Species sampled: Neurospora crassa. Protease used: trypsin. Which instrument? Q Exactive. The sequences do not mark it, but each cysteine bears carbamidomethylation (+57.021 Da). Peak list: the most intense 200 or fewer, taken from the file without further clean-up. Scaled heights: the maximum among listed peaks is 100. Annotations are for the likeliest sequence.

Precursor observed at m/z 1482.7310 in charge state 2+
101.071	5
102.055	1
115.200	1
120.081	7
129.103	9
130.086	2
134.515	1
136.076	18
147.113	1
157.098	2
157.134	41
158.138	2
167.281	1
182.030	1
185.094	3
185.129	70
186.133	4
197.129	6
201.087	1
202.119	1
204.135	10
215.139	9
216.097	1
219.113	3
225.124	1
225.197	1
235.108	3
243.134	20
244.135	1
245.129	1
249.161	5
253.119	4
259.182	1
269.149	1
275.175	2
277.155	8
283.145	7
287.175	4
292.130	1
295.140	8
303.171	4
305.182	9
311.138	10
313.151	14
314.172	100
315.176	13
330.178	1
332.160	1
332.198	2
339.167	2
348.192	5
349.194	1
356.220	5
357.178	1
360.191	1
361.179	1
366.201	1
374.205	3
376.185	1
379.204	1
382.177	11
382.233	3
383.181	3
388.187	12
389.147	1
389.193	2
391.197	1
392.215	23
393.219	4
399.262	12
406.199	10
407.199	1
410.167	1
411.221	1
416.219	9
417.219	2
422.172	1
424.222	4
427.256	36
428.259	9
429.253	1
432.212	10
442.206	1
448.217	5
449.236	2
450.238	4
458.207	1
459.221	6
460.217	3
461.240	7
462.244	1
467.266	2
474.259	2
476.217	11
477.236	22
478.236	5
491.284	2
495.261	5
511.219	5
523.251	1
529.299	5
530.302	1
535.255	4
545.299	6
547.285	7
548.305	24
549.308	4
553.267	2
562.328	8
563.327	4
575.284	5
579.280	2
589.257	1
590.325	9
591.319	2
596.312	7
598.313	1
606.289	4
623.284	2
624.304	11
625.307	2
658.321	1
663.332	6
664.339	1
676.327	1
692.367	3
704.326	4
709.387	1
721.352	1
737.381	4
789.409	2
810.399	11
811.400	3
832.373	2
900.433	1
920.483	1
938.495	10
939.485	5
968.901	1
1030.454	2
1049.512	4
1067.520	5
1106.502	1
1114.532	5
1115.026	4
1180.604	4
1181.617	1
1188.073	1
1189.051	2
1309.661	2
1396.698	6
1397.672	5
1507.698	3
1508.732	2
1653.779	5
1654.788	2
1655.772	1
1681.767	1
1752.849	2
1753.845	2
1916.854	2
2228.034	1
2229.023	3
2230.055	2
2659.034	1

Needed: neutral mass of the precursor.
2963.447 Da, which is the difference m/z − 1.00728 multiplied by 2.

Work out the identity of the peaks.
y1 +K = 147.113, y2 +G = 204.135, y3 +T = 305.182, y4 +S = 392.215, y5 +V = 491.284, y6 +G = 548.305, y7 +D = 663.332, y8 +F = 810.399, y9 +K = 938.495, y10 +E = 1067.520, y11 +L = 1180.604, y12 +E = 1309.661, y13 +S = 1396.698, y15 +EQ = 1653.779, y16 +V = 1752.849, y20++ = 1114.532, y21++ +F = 1188.073, b2 +AI = 185.129, b3 +E = 314.172, b4 +I = 427.256, b5 +Y = 590.325, b6 +F = 737.381, y1-H2O = 129.103, y1-NH3 = 130.086, y3-H2O = 287.175, y4-H2O = 374.205, y5-NH3 = 474.259, y9-H2O = 920.483, a2 = 157.134, a4 = 399.262, a5 = 562.328, internal-GV = 157.098, internal-PS = 185.094, internal-IE-CO = 215.139, internal-SQ = 216.097, internal-IE-H2O = 225.124, internal-IE = 243.134, internal-FP = 245.129, internal-IY-CO = 249.161, internal-IY = 277.155, internal-YF-CO = 283.145, internal-QY = 292.130, internal-PSQ-H2O = 295.140, internal-YF = 311.138, internal-PSQ = 313.151, internal-FPS = 332.160, internal-VEQ-H2O = 339.167, internal-IEI = 356.220, internal-VEQ = 357.178, internal-EIY-H2O = 388.187, internal-QYV = 391.197, internal-EIY = 406.199, internal-IYF = 424.222, internal-KFDG = 448.217, internal-FPSQ = 460.217, internal-PSQY = 476.217, internal-EIYF = 553.267, internal-PSQYV = 575.284, internal-PSQYVE = 704.326, immonium Q = 101.071, immonium E = 102.055, immonium F = 120.081, immonium Y = 136.076, a2 M+1 = 158.138, b2 M+1 = 186.133, internal-IE M+1 = 244.135, b3 M+1 = 315.176, internal-EIY-H2O M+1 = 389.193, y4 M+1 = 393.219, internal-EIY M+1 = 407.199, b4 M+1 = 428.259, y6 M+1 = 549.308, a5 M+1 = 563.327, y7 M+1 = 664.339, y8 M+1 = 811.400, y20++ M+1 = 1115.026, y11 M+1 = 1181.617, y15 M+1 = 1654.788, y16 M+1 = 1753.845

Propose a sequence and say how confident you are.
AIEIYFPSQYVEQSELEKFDGVSTGK
Reliability: secure, 99%

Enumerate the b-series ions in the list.
b2, b3, b4, b5 and b6.

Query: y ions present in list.
y1, y2, y3, y4, y5, y6, y7, y8, y9, y10, y11, y12, y13, y15, y16, y20 and y21.

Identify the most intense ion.
The peak at m/z 314.172 belongs to b3, i.e. the first 3 residues (AIE), charge 1+.